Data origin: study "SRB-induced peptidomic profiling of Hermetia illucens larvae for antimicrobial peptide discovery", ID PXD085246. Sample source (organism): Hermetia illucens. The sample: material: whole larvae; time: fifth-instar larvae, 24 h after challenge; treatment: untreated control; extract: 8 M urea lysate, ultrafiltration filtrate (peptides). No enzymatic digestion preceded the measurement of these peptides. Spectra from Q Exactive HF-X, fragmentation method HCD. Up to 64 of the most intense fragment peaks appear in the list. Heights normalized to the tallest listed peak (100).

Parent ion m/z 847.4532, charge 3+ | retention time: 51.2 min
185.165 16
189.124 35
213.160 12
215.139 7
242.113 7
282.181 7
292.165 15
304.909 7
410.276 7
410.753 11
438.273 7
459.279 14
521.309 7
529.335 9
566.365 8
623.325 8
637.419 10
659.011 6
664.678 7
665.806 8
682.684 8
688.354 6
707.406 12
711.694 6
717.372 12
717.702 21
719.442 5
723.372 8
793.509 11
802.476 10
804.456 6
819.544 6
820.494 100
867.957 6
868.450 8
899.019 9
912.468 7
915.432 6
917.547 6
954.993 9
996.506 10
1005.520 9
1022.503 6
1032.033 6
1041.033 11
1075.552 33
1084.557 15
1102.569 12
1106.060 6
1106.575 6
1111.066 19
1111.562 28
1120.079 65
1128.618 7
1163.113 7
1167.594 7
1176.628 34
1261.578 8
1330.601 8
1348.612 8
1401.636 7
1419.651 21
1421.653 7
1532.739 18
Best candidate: YKTKSVLPPNWKYESSTASALVA (confidence 99%)
Mods: none
Molecular formula: C117H182N28O35
Calculated mass: 2539.3322 Da
Bond coverage: 12 of 22
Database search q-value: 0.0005
Protein: Small ribosomal subunit protein uS15 (HERILL_LOCUS16036, A0A7R8V7W8)
Location: 129-151
Neutral mass: 2539.338 Da
Order taken from the database: Y1-K2, T3-K4, S5-V6, P9-E14, V22-A23
What each peak is: b7 = 820.49; b20^2+ = 1120.08; y2 = 189.12; b21^2+ = 1176.63; b19-H2O^2+ = 1075.55; b20-NH3^2+ = 1111.56; b20-H2O^2+ = 1111.07; internal VL-CO = 185.17; b2 = 292.17; b19^2+ = 1084.56; b8^2+ = 459.28; internal VL = 213.16; b6 = 707.41; b7^2+ = 410.75; b18^2+ = 1041.03; b17-H2O^2+ = 996.51; b7-H2O = 802.48; b17^2+ = 1005.52; b16^2+ = 954.99; b4 = 521.31; b21-H2O^2+ = 1167.59; b14^2+ = 867.96; b18-H2O^2+ = 1032.03; b8 = 917.55